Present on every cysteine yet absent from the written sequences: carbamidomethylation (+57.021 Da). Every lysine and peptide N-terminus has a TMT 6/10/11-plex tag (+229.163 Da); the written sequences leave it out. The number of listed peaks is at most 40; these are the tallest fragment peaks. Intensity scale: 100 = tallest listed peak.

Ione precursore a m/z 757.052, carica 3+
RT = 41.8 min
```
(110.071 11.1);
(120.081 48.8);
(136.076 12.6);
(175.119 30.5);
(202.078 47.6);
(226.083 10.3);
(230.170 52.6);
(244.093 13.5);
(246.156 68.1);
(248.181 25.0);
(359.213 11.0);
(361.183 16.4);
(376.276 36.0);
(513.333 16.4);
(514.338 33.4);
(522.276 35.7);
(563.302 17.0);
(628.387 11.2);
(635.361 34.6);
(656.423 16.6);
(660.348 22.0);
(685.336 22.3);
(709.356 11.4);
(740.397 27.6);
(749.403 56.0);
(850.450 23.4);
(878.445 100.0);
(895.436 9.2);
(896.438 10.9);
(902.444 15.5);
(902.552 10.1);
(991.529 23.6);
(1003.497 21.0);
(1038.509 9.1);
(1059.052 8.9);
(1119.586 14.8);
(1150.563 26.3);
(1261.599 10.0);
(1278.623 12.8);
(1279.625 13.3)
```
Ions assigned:
m/z 120.081: imm(F)
m/z 136.076: imm(Y)
m/z 175.119: y1
m/z 226.083: int(NE-H2O)
m/z 230.170: cleaved tag
m/z 244.093: int(NE)
m/z 246.156: y2
m/z 359.213: b1
m/z 361.183: y3
m/z 522.276: b2
m/z 635.361: b3
m/z 660.348: y5
m/z 749.403: b4
m/z 850.450: a5
m/z 878.445: b5
m/z 902.444: y7
m/z 991.529: b6
m/z 1003.497: y8
m/z 1119.586: b7
m/z 1150.563: y9
m/z 1261.599: y10-NH3
m/z 1278.623: y10
m/z 1279.625: y10 M+1
Likeliest peptide: EYLNEIQFTNQWLDAR
Reliability: 99%
Mods: only the fixed ones
Share of listed intensity explained: 68%
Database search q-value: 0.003
Residues the ladder does not order: N10-Q11, W12-L13

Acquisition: Species sampled: Chryseobacterium sp. P567. Conditions of this sample: strain: WX1; material: cells; time: 24 h; medium: doxycycline degradation medium. The enzyme used for digestion was trypsin. Note that the data were acquired on Orbitrap Exploris 480 with HCD fragmentation.